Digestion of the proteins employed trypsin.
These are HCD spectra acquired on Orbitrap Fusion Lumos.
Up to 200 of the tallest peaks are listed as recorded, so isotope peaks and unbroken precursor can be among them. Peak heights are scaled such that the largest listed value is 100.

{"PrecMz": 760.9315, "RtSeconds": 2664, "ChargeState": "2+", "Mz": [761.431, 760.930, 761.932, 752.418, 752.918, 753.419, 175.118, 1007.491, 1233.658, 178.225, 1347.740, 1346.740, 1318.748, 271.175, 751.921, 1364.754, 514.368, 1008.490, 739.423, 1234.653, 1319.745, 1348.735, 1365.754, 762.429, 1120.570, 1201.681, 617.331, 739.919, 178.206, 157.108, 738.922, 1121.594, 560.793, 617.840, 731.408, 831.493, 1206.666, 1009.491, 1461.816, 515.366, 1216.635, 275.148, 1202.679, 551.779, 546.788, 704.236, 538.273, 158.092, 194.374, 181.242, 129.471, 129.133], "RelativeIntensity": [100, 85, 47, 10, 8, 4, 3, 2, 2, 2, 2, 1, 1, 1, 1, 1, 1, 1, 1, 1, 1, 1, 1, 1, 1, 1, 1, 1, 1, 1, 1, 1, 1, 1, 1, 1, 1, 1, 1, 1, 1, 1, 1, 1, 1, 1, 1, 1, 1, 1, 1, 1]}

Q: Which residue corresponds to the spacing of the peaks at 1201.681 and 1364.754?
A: The peaks are 163.073 apart, matching tyrosine (Y) with residue mass 163.063.

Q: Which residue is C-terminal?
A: It is arginine (R).

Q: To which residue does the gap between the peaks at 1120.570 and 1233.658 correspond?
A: Observed 113.088, residue mass 113.084, matched to leucine or isoleucine (L/I).

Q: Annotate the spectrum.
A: 175.118: y1 | 514.368: y4 | 831.493: y7 | 1201.681: y9 | 1364.754: y10 | 1007.491: b7 | 1120.570: b8 | 560.793: b8++ | 1233.658: b9 | 617.331: b9++ | 1346.740: b10 | 157.108: y1-H2O | 158.092: y1-NH3 | 271.175: y2-NH3 | 1347.740: y10-NH3 | 551.779: b8-H2O++ | 1216.635: b9-NH3 | 1318.748: a10 | 751.921: parent-H2O++ | 752.418: parent-NH3++ | 760.930: parent++ | 752.918: parent-NH3++ 13C | 753.419: parent-NH3++ 13C2 | 761.431: parent++ 13C | 761.932: parent++ 13C2 | 762.429: parent++ 13C3 | 1008.490: b7 13C | 1009.491: b7 13C2 | 1202.679: y9 13C | 1234.653: b9 13C | 1319.745: a10 13C | 1348.735: y10-NH3 13C | 1365.754: y10 13C

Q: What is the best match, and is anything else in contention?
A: RYQK(gg)STELLIR, 0.99

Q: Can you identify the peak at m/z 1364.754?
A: m/z 1364.754 corresponds to y10, i.e. the last 10 residues (YQKSTELLIR), charge 1+.

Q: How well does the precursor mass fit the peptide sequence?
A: Referenced to the computed m/z of 760.9308, the error is +0.9 ppm.

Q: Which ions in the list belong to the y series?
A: y1, y4, y7, y9 and y10.

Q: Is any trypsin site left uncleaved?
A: 1 (after R1).